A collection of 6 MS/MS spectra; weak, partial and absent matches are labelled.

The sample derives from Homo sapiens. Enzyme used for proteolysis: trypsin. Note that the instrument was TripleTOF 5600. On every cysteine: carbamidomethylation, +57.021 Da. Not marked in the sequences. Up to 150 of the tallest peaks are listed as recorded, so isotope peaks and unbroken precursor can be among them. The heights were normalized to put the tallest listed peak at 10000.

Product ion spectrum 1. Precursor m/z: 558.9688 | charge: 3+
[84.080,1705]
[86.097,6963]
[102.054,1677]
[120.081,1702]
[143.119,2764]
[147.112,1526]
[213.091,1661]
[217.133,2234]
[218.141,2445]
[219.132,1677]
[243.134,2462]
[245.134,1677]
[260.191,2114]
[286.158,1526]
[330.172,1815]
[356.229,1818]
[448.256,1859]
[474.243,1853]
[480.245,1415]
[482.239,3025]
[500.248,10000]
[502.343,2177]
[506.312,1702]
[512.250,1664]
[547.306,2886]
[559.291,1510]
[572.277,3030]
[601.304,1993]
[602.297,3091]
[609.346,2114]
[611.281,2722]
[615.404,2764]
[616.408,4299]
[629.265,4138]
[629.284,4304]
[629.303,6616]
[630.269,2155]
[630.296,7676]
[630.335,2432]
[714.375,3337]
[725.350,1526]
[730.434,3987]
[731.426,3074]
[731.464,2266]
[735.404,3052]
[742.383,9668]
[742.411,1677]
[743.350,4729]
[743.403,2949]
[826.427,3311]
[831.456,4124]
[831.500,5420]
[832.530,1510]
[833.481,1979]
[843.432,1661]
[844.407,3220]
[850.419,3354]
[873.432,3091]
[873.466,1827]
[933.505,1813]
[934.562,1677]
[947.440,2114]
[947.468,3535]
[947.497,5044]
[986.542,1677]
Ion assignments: -
Suggested sequence: no reliable match
Measured neutral mass: 1673.885 Da

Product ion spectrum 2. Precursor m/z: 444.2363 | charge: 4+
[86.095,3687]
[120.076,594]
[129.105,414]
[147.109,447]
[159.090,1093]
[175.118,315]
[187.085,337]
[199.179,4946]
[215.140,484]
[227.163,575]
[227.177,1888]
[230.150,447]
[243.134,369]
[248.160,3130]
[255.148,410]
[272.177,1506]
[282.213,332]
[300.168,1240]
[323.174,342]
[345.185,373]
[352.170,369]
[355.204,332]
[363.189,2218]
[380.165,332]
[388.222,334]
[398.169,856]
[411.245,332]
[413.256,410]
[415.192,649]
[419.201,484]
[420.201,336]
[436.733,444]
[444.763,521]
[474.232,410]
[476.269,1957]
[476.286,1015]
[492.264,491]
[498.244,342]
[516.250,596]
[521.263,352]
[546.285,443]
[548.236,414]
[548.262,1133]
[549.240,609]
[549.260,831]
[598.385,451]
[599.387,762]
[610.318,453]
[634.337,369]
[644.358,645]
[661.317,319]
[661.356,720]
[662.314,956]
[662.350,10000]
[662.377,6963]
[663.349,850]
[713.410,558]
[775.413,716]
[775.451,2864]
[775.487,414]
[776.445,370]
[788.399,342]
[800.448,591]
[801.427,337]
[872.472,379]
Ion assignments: -
Suggested sequence: no reliable match
Measured neutral mass: 1772.916 Da

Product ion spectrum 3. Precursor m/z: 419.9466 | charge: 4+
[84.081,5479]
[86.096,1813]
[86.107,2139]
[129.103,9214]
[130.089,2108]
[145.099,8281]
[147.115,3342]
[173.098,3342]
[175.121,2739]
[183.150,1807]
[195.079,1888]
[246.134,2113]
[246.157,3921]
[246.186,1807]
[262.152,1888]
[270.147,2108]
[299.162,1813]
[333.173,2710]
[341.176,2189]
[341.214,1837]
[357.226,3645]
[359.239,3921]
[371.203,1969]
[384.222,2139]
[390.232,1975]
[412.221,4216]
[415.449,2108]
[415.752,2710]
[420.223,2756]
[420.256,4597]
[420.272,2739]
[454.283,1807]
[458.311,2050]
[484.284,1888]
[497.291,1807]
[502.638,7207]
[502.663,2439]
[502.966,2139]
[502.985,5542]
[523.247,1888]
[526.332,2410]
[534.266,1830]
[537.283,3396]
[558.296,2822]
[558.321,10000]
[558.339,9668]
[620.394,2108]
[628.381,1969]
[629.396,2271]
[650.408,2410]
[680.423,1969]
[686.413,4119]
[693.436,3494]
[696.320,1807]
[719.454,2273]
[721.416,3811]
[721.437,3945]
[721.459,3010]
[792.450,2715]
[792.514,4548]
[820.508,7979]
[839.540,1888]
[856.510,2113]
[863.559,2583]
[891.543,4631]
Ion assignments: -
Suggested sequence: unidentified
Measured neutral mass: 1675.757 Da

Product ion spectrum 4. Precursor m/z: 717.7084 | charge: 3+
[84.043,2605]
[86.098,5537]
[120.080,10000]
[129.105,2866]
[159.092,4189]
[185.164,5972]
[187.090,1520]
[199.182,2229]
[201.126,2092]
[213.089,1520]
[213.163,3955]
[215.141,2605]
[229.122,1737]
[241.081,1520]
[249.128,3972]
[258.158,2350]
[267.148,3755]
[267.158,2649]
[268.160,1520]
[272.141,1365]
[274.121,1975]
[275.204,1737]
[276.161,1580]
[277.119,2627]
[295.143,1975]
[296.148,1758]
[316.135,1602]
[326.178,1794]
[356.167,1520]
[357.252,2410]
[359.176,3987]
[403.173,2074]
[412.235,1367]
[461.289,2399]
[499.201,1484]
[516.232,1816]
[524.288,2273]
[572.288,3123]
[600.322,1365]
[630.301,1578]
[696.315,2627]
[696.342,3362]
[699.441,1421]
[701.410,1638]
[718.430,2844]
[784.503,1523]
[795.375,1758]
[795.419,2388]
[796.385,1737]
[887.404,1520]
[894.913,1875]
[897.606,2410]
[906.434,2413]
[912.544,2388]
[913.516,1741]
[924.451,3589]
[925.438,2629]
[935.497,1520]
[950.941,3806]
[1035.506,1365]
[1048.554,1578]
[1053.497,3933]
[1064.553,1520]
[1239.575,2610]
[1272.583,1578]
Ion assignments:
m/z 276.161: y2
m/z 524.288: y4
m/z 696.315: y6
m/z 924.451: y8
m/z 1053.497: y9
m/z 1239.575: y10
m/z 213.163: b2
m/z 699.441: b6
m/z 912.544: b9
m/z 129.105: y1-H2O
m/z 906.434: y8-H2O
m/z 185.164: a2
m/z 359.176: int. PNF
m/z 572.288: int. PNFAAA
m/z 86.098: L/I immonium
m/z 120.080: F immonium
m/z 159.092: W immonium
Suggested sequence: VLKPNFAAAWEEVGDTFEK (confidence 0.90)
PTMs: none | Matched intensity: 39% | Bonds covered: 8 of 18 | Species: Homo sapiens | Measured neutral mass: 2150.103 Da

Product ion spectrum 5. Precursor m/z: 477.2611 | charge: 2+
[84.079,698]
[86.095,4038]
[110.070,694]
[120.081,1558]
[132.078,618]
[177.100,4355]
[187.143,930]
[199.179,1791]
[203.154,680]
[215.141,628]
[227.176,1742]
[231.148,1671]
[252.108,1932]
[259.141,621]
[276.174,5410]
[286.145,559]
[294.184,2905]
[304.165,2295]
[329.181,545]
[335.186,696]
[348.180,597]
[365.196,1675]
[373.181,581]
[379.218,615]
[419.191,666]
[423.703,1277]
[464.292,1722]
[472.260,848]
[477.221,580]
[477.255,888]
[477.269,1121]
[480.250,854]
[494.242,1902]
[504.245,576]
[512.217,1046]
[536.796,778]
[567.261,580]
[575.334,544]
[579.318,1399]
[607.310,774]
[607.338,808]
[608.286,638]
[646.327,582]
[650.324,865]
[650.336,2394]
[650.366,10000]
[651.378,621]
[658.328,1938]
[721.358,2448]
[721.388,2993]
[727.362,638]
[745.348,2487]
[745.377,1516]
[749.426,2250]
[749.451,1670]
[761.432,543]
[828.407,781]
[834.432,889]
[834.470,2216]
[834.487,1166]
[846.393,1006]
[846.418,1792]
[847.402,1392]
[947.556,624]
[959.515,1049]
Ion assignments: -
Suggested sequence: none found
Measured neutral mass: 952.508 Da

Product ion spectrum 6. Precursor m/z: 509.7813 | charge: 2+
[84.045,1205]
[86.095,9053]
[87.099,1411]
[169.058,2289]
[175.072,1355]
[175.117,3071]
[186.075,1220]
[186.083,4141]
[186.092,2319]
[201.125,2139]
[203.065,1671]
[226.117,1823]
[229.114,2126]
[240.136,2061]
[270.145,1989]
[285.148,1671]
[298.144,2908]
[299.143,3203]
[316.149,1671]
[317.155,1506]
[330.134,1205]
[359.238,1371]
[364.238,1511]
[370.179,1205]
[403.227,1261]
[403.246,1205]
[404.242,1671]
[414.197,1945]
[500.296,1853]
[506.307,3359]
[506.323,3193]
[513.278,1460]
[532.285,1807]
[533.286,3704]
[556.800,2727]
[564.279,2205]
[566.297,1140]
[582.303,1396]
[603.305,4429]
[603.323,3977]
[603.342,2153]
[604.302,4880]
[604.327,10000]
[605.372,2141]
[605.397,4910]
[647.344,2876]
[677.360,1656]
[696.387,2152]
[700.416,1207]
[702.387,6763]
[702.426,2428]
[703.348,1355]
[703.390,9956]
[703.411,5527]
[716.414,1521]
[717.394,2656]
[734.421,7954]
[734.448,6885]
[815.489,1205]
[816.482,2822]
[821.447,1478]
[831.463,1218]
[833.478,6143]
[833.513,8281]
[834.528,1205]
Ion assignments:
m/z 175.117: y1
m/z 359.238: y3
m/z 506.307: y4
m/z 605.372: y5
m/z 734.421: y6
m/z 833.478: y7
m/z 186.083: b2
m/z 414.197: b4
m/z 716.414: y6-H2O
m/z 717.394: y6-NH3
m/z 815.489: y7-H2O
m/z 169.058: b2-NH3
m/z 84.045: E-H2O immonium
m/z 86.095: L/I immonium
m/z 87.099: L/I immonium 13C
Suggested sequence: GQVEVFALR (confidence 0.90)
PTMs: none | Matched intensity: 26% | Bonds covered: 6 of 8 | Species: Homo sapiens | Measured neutral mass: 1017.548 Da